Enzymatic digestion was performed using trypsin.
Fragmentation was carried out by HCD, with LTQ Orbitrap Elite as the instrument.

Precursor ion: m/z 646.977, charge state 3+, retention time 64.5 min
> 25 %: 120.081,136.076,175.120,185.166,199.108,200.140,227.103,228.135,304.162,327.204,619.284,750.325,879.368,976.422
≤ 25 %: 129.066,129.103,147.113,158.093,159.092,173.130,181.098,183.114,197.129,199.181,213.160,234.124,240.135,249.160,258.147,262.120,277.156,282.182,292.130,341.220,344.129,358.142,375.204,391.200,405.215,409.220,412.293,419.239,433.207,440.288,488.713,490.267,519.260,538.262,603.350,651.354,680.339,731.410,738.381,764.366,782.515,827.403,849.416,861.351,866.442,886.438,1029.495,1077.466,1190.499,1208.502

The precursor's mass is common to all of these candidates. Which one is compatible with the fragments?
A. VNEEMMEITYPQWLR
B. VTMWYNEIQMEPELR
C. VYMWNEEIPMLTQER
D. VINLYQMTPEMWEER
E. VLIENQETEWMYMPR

D fits best. b and y ions that find a matching peak: 3 for A, 1 for B, 3 for C, 15 for D and 2 for E.

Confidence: secure
Assignments:
y1 175.120
y2 304.162
y3 433.207
y4 619.284
y5 750.325
y6 879.368
y7 976.422
y7^2+ 488.713
y8 1077.466
y9 1208.502
b2 213.160
b3 327.204
b4 440.288
b5 603.350
b6 731.410
y1-17 158.093
y6-18 861.351
y9-18 1190.499
a2 185.166
a4 412.293
internal TP-18 181.098
internal TP 199.108
internal IN-28 200.140
internal PE 227.103
internal IN 228.135
internal LY-28 249.160
internal LY 277.156
internal YQ 292.130
internal INL 341.220
internal PEM 358.142
internal NLY 391.200
internal LYQ 405.215
internal NLYQ 519.260
Y immonium 136.076
W immonium 159.092
Probable co-eluting peptide: LLQQVSQIYQSIEFSR (3+), giving y3 409.220, y4 538.262, y6 738.381, y7 866.442, y8 1029.495